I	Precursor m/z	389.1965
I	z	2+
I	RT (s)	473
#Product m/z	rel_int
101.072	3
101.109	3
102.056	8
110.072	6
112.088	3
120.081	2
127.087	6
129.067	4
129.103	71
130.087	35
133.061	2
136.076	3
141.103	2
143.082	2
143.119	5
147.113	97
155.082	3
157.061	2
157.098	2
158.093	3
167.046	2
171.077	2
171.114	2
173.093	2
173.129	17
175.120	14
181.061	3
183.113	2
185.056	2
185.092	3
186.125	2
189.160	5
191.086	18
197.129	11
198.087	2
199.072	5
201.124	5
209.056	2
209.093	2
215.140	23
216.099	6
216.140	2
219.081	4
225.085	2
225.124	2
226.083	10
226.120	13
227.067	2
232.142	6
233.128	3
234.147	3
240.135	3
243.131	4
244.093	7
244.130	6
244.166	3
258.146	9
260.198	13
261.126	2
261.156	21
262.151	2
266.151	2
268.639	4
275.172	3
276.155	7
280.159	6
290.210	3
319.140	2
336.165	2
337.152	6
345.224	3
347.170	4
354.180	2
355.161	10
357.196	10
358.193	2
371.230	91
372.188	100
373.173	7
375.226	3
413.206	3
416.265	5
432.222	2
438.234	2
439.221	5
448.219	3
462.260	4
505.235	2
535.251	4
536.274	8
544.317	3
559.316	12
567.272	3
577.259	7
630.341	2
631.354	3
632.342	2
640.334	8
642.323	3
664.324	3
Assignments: {"147.113": "y1", "276.155": "y2", "375.226": "y3", "462.260": "y4", "559.316": "y5", "280.159": "y5²⁺", "630.341": "y6", "219.081": "b2", "129.103": "y1-H2O", "130.087": "y1-NH3", "258.146": "y2-H2O", "358.193": "y3-NH3", "155.082": "b2-CH4SO", "438.234": "b5-CH4SO", "191.086": "a2", "357.196": "parent-CH4SO²⁺", "413.206": "internal PSVE", "101.109": "imm. K", "102.056": "imm. E"}
Potential peptides: {"M[Oxidation]APSVEK": "99%"}
PTMs: oxidation on M1 | Molecular formula: C32H56N8O12S | Theoretical neutral mass: 776.3738 Da | Error: +5.9 ppm | Intensity explained: 35% | Backbone bonds with an ion: 6 of 6 | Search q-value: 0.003 | Protein: Cytoplasmic dynein 1 heavy chain 1 (DYNC1H1, Q14204) | Residues: 178-184 | Residues whose order the peaks leave open: none

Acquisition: In terms of species, the sample is from Homo sapiens. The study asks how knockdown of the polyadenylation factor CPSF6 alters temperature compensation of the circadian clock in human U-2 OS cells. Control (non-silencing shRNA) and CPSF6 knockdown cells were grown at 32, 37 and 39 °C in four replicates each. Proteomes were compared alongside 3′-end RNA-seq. Experimental condition: strain: U-2 OS; material: cells. Enzyme used for proteolysis: trypsin. Peptides were fragmented with HCD and the spectra were recorded on Q Exactive HF.